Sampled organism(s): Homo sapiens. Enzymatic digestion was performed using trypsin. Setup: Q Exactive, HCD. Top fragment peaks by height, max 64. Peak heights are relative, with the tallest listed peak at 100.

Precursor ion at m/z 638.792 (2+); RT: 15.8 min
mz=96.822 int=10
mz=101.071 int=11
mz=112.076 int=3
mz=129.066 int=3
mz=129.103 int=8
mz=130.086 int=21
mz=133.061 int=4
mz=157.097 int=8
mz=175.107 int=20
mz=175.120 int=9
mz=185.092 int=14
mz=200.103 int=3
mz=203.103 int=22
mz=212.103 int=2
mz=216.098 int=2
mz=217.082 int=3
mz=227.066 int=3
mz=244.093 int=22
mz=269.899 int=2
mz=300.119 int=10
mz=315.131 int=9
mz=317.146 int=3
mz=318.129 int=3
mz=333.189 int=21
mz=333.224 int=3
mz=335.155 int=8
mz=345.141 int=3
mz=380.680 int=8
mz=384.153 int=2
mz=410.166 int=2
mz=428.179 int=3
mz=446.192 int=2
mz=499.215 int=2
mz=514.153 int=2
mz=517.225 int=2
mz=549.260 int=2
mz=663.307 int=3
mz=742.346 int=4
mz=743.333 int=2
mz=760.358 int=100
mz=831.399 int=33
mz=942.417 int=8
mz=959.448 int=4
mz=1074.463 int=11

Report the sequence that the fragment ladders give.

In neutral form, the 2+ precursor at m/z 638.792 has a mass of 1275.569 Da.

In the y series, reading runs from the C-terminus and begins at water plus a proton (19.018):
y1 175.120: +156.102 = R
y3 333.189: +158.069 = a mass that would fit A + S, or G + T
y5 549.260: +216.071 = a mass that would fit D + T, or E + S
y6 663.307: +114.047 = N
y7 760.358: +97.051 = P
y8 831.399: +71.041 = A
y9 959.448: +128.049 = Q
y10 1074.463: +115.015 = D
From the final y ion to the whole peptide (MH+): 202.11 = a gap consistent with T + T

b series, N-terminal residue first, counted from a proton (1.007):
b2 203.103: +202.096 = a mass that would fit A + M, or T + T
b3 318.129: +115.026 = D
b4 446.192: +128.063 = Q
b5 517.225: +71.033 = A

Partial sequence: (202.096 Da)DQAPN(216.071 Da)(158.069 Da)R.

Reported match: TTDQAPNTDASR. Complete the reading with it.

The gap of 202.096 is TT, calculated 202.095.
The gap of 216.071 is TD, calculated 216.075.
The gap of 158.069 is AS, calculated 158.069.
Peptide mass: 1275.569 Da (calculated).

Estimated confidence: secure, 99%
Interpreted peaks: 760.36 -> y(7); 831.40 -> y(8); 244.09 -> int. DQ; 203.10 -> b(2); 333.19 -> y(3); 175.11 -> a(2); 185.09 -> b(2)-H2O; 1074.46 -> y(10); 101.07 -> immonium Q; 300.12 -> b(3)-H2O; 175.12 -> y(1); 315.13 -> int. DQA; 380.68 -> y(7)++; 942.42 -> y(9)-NH3; 959.45 -> y(9); 742.35 -> y(7)-H2O; 217.08 -> int. TD; 200.10 -> int. QA; 345.14 -> int. TDQ; 428.18 -> b(4)-H2O; 663.31 -> y(6); 318.13 -> b(3); 446.19 -> b(4); 517.23 -> b(5); 212.10 -> int. PN; 549.26 -> y(5); 743.33 -> y(7)-NH3; 216.10 -> int. NT; 499.22 -> b(5)-H2O